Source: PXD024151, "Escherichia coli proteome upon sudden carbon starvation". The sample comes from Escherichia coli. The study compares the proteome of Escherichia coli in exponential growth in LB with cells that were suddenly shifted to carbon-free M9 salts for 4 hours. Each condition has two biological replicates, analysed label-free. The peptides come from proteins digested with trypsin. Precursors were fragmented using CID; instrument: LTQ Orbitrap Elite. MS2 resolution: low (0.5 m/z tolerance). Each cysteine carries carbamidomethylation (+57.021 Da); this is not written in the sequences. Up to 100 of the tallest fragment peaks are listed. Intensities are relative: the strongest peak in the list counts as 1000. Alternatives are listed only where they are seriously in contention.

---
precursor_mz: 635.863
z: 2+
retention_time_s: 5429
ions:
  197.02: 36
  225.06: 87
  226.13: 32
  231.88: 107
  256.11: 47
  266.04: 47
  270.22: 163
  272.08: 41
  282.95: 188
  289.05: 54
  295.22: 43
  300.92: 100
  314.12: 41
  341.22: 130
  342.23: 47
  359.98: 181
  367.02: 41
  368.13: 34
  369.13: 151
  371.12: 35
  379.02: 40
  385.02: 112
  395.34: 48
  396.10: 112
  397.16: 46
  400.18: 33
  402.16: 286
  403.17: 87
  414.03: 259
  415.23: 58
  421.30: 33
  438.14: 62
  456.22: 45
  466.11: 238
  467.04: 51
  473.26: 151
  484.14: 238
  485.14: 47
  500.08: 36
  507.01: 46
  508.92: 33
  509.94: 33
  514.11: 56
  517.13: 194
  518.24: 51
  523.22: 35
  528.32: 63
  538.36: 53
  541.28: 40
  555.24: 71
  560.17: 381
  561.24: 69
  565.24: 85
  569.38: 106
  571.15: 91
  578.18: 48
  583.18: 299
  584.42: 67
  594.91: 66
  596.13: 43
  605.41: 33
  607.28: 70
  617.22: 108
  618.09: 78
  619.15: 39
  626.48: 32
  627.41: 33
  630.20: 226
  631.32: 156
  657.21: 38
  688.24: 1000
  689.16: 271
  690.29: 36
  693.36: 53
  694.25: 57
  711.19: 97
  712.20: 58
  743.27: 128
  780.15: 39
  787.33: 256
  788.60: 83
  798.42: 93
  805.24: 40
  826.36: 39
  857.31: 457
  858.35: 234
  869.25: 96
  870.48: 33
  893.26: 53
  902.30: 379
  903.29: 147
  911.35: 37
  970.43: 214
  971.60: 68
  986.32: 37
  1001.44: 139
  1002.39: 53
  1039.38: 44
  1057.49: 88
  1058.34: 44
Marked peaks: y2+ 231.88; a4+ 341.22; y3+ 359.98; b4+ 369.13; b5-H2O+ 466.11; b5-H2O+ isotope 467.04; y4+ 473.26; b5+ 484.14; b5+ isotope 485.14; a6+ 555.24; y5+ 560.17; y5+ isotope 561.24; b6-H2O+ 565.24; b6+ 583.18; y7+ 688.24; y7+ isotope 689.16; b8-H2O+ 693.36; b8+ 711.19; b8+ isotope 712.20; y8+ 787.33; b9+ 798.42; y9+ 902.30; y9+ isotope 903.29; b10+ 911.35; y10+ 1001.44; y10+ isotope 1002.39; b11+ 1039.38
Sequence: LGVVDVGASLQGR
Estimated probability: 99%
Alternative assignments: none
Mods: none | Chemical formula: C54H95N17O18 | Explained intensity: 45% | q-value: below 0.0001 | Residues whose order the peaks leave open: L1-V3, G7-A8, G12-R13